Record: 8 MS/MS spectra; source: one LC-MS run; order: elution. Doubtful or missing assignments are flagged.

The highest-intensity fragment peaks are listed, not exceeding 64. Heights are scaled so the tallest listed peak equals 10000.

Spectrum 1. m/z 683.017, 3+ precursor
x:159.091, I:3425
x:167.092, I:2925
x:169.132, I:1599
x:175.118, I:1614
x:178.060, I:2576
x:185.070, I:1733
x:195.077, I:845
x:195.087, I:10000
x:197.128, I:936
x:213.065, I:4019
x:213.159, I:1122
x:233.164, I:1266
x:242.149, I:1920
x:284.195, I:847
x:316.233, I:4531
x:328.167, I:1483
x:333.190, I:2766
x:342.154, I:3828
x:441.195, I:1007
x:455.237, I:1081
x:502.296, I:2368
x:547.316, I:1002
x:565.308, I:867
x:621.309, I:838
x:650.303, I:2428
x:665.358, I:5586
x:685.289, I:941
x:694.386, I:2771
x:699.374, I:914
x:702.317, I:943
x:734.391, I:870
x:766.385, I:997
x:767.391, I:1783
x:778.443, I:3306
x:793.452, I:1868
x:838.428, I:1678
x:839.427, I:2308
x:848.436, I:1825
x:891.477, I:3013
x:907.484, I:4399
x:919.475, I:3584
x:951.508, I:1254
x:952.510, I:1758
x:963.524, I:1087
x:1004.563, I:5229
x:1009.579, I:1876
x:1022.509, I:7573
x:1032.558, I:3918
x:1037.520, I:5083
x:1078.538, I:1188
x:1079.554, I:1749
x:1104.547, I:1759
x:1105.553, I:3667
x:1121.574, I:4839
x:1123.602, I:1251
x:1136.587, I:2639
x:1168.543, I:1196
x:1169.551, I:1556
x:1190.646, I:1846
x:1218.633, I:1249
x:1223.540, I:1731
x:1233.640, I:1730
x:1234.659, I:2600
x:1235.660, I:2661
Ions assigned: 316.233 -> y2 +IR[Dimethyl], 502.296 -> y4 +GE, 665.358 -> y5 +Y, 778.443 -> y6 +L, 907.484 -> y7 +E, 1022.509 -> y8 +D, 1121.574 -> y9 +V, 1234.659 -> y10 +L, 195.087 -> b2 +GH, 342.154 -> b3 +F, 455.237 -> b4 +L, 685.289 -> b6 +DD, 1104.547 -> y9-NH3, 167.092 -> a2, 1235.660 -> y10 13C
Putative peptide: GHFLDDKLVDELYGEIR[Dimethyl]
Confidence: about even

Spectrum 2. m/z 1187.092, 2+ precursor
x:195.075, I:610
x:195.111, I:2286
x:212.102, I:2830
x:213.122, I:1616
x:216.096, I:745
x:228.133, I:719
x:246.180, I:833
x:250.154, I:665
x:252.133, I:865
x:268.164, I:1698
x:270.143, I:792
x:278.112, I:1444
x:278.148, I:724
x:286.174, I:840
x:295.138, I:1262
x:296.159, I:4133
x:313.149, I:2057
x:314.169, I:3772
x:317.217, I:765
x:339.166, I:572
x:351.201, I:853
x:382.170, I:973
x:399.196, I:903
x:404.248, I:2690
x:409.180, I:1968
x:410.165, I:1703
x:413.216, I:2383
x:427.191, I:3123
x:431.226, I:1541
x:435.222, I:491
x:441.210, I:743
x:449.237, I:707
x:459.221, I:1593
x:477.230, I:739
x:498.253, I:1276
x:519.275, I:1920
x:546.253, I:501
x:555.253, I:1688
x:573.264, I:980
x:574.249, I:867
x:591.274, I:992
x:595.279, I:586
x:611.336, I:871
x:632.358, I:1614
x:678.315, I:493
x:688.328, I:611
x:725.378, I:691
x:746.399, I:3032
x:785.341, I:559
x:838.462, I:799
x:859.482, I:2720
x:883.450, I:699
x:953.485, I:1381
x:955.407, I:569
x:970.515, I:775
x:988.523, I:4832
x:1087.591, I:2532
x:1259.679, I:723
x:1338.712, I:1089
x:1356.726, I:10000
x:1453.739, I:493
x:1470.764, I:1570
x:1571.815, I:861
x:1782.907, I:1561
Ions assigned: 246.180 -> y2 +VK, 317.217 -> y3 +A, 404.248 -> y4 +S, 519.275 -> y5 +D, 632.358 -> y6 +L, 746.399 -> y7 +N, 859.482 -> y8 +L, 988.523 -> y9 +E, 1087.591 -> y10 +V, 1259.679 -> y12 +AT, 1356.726 -> y13 +P, 1470.764 -> y14 +N, 1571.815 -> y15 +T, 1782.907 -> y17 +PN, 213.122 -> b2 +[Acetyl]-IG, 314.169 -> b3 +T, 477.230 -> b4 +Y, 591.274 -> b5 +N, 688.328 -> b6 +P, 970.515 -> y9-H2O, 1338.712 -> y13-H2O, 1453.739 -> y14-NH3, 883.450 -> y17-NH3^2, 195.111 -> b2-H2O, 296.159 -> b3-H2O, 459.221 -> b4-H2O, 573.264 -> b5-H2O, 574.249 -> b5-NH3, 785.341 -> b7-NH3, 286.174 -> a3, 449.237 -> a4, 212.102 -> int. NP, 216.096 -> int. NT, 228.133 -> int. LN, 252.133 -> int. PAT-H2O, 270.143 -> int. PAT, 278.112 -> int. YN, 295.138 -> int. PNT-H2O, 313.149 -> int. PNT, 427.191 -> int. NPNT, 498.253 -> int. PATVE, 595.279 -> int. PNTNPA, 611.336 -> int. PATVEL
Putative peptide: [Acetyl]-IGTYNPNTNPATVELNLDSAVK
Confidence: highly likely

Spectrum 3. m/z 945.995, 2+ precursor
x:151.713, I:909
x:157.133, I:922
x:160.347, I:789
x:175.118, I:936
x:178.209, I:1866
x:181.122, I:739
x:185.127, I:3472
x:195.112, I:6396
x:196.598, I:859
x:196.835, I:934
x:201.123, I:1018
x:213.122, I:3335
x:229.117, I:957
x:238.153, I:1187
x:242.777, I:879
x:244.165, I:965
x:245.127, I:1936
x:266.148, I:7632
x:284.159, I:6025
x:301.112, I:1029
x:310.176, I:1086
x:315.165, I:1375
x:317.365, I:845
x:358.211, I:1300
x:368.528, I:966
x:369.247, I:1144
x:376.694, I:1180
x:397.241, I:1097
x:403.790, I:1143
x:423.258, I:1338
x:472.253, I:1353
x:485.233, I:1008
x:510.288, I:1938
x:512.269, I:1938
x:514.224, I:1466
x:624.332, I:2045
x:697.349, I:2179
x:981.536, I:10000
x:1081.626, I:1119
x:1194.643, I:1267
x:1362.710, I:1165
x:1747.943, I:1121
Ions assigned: 310.176 -> y2 +YK, 423.258 -> y3 +L, 510.288 -> y4 +S, 624.332 -> y5 +N, 981.536 -> y8 +PFI, 1194.643 -> y10 +NV, 213.122 -> b2 +[Delta:H(2)C(2)]-VS, 284.159 -> b3 +A, 397.241 -> b4 +I, 512.269 -> b5 +D, 697.349 -> b7 +NA, 1362.710 -> y12-NH3, 195.112 -> b2-H2O, 266.148 -> b3-H2O, 185.127 -> a2, 369.247 -> a4, 201.123 -> int. SL, 229.117 -> int. ID, 245.127 -> int. PF, 301.112 -> int. DNA, 315.165 -> int. INS, 358.211 -> int. PFI, 472.253 -> int. PFIN
Putative peptide: [Delta:H(2)C(2)]-VSAIDNANVPFINSLYK
Confidence: highly likely

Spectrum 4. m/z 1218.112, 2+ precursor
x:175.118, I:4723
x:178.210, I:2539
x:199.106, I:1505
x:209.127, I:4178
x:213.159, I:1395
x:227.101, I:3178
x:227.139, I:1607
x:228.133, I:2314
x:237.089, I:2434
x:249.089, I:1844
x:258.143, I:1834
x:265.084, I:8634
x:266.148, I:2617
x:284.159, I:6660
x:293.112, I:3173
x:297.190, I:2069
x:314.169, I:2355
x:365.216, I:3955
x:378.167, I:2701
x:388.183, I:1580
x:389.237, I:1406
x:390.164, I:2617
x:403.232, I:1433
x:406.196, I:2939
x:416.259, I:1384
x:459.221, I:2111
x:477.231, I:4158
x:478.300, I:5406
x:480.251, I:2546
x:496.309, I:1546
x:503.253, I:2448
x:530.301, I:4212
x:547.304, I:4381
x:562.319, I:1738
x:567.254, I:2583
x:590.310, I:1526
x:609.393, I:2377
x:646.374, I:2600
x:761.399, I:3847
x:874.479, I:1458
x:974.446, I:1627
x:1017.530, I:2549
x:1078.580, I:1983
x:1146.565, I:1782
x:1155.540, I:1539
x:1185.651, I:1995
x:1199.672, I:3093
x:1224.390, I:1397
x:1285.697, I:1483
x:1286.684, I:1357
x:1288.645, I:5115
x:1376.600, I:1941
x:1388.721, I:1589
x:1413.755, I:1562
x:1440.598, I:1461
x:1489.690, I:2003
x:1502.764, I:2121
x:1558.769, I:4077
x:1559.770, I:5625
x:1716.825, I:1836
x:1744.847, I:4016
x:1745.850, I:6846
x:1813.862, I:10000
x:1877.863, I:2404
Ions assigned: 175.118 -> y1 +R, 530.301 -> y5, 1017.530 -> y10, 1502.764 -> y15, 1559.770 -> y16 +G, 1745.850 -> y17 +W, 293.112 -> b2 +EY, 406.196 -> b3 +I, 477.231 -> b4 +A, 590.310 -> b5 +L, 1146.565 -> b10, 1288.645 -> b12 +AA, 388.183 -> b3-H2O, 459.221 -> b4-H2O, 562.319 -> a5
Putative peptide: EYIALVWGN[Deamidated]VAAESGTIEGNLAR picked at isotope +1
Confidence: about even
Competing matches: EYIALVWGNVAAESGTIEGNLAR picked at isotope +2, about even

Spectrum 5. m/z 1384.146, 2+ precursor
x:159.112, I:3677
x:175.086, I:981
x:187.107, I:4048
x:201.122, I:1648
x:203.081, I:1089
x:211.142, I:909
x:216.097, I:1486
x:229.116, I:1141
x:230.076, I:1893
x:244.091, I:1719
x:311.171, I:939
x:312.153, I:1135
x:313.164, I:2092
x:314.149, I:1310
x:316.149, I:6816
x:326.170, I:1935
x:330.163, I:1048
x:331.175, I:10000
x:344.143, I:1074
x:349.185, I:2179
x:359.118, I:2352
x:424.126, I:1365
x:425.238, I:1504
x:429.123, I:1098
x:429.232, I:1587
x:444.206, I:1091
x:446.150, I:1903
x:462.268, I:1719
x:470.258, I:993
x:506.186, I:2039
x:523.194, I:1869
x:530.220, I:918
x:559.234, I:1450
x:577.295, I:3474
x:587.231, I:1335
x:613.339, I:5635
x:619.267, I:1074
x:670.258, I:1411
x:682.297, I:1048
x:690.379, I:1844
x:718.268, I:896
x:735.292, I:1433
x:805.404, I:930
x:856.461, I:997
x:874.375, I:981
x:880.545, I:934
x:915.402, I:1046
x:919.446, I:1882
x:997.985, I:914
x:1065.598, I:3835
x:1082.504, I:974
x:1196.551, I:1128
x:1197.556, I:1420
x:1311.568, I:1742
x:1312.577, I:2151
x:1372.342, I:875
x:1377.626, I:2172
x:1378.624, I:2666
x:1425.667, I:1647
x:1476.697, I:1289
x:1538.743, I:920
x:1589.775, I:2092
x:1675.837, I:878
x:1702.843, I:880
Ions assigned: 349.185 -> y2 +W[Oxidation]K, 462.268 -> y3 +L, 577.295 -> y4 +D, 690.379 -> y5 +I, 805.404 -> y6 +D, 919.446 -> y7 +N, 1082.504 -> y8 +Y, 1196.551 -> y9 +N, 1311.568 -> y10 +D, 187.107 -> b2 +SV, 316.149 -> b3 +E, 429.232 -> b4 +L, 874.375 -> b8, 331.175 -> y2-H2O, 159.112 -> a2, 312.153 -> int. ELS-H2O, 330.163 -> int. ELS, 344.143 -> int. DDI, 359.118 -> int. QDD, 444.206 -> int. LSQD, 446.150 -> int. SQDD, 470.258 -> int. IDQL, 1197.556 -> y9 13C, 1312.577 -> y10 13C
Putative peptide: SVELSQDDIDQLIDNYNDIDLW[Oxidation]K
Confidence: more likely than not

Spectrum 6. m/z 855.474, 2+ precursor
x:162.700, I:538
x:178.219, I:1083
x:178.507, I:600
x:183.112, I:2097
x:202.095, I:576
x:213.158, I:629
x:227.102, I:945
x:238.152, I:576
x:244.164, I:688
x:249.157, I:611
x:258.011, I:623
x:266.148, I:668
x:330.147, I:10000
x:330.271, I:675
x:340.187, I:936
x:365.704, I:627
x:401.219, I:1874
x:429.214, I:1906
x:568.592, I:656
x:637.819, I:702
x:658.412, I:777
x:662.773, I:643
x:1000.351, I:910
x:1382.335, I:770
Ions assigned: 658.412 -> y6, 183.112 -> b2 +[Delta:H(2)C(2)]-VG, 330.147 -> b3 +M[Oxidation], 429.214 -> b4 +V, 266.148 -> b3-CH4SO, 401.219 -> a4, 213.158 -> int. VL, 227.102 -> int. PE, 340.187 -> int. PEI
Putative peptide: [Delta:H(2)C(2)]-VGM[Oxidation]VLGNPEIIDAVLK
Confidence: about even

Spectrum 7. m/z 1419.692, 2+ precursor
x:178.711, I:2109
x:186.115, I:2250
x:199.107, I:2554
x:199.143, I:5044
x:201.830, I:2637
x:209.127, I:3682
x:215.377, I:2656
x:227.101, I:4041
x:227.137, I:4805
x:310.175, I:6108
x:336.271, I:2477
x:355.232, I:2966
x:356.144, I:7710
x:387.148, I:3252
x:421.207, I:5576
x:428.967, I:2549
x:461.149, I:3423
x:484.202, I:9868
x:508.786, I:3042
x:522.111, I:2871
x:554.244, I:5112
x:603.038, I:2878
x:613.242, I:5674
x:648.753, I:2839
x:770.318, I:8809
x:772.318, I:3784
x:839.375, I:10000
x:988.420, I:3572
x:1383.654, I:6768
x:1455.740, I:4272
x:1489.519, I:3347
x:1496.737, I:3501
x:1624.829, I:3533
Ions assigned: 310.175 -> y2 +YK, 554.244 -> y4 +DE, 770.318 -> y6 +SE, 1383.654 -> y12, 1496.737 -> y13 +I, 1624.829 -> y14 +K, 227.137 -> b2 +[Delta:H(2)C(2)]-IS, 839.375 -> b7, 1455.740 -> b12, 421.207 -> y3-H2O, 209.127 -> b2-H2O, 199.143 -> a2, 199.107 -> int. PE-CO, 227.101 -> int. PE, 355.232 -> int. LQI, 356.144 -> int. PEE, 387.148 -> int. EEQ, 461.149 -> int. SEDE, 484.202 -> int. PEEQ, 613.242 -> int. PEEQE
Putative peptide: [Delta:H(2)C(2)]-ISPEEQEFLDKIASTLQISEDEYK
Confidence: about even

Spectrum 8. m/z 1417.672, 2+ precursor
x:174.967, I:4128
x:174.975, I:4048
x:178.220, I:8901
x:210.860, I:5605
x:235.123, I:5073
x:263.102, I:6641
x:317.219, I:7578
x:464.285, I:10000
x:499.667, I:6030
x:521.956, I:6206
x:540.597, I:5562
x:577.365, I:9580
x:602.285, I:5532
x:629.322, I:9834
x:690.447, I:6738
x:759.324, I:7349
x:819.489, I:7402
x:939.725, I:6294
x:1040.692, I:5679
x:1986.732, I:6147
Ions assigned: 317.219 -> y3 +GIK, 464.285 -> y4 +F, 577.365 -> y5 +I, 690.447 -> y6 +L, 819.489 -> y7 +E, 263.102 -> b2 +FD, 759.324 -> b7-H2O
Putative peptide: FDEASNISYAEQMQTEGIELIFGIK picked at isotope +1
Confidence: more likely than not

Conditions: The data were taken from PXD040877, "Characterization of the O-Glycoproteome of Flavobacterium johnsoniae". Sample source (organism): Flavobacterium johnsoniae UW101. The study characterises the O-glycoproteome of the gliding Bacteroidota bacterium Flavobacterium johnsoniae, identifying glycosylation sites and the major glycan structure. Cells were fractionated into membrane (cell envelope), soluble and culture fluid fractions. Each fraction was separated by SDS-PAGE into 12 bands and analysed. Recorded for this sample: strain: UW101; material: soluble fraction; extract: SDS-PAGE gel bands, trypsin digest. The peptides come from proteins digested with trypsin. These spectra were measured on Orbitrap Fusion Lumos.